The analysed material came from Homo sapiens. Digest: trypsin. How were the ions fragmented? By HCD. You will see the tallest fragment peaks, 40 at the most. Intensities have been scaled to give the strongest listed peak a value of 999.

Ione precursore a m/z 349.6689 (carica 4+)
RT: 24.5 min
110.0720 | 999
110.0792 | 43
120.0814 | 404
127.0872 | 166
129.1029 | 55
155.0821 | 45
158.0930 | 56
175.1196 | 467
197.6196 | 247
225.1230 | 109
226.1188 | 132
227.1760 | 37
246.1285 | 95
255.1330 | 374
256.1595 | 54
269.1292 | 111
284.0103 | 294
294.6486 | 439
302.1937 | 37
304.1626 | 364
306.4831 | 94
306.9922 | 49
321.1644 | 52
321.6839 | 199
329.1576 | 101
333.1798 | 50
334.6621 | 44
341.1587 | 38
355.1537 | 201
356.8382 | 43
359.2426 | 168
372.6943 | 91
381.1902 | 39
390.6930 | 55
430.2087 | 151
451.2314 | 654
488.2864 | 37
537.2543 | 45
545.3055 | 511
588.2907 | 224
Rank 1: (carb)-ERAHDGVHFER
Confidence: confident
PTMs: carbamylation on the N-terminus | Formula: C58H86N22O19 | Monoisotopic mass: 1394.6440 Da | Precursor mass error: +1.8 ppm | Explained intensity: 60% | Bond coverage: 8 of 10 | Measured neutral mass: 1394.646 Da
Matched peaks:
ion	m/z
y1	175.12
y2	304.16
y3	451.23
y3++	226.12
y4	588.29
y4++	294.65
y6++	372.69
y7++	430.21
b2	329.16
b4	537.25
b4++	269.13
b6++	355.15
y1-NH3	158.09
immonium H	110.07
immonium F	120.08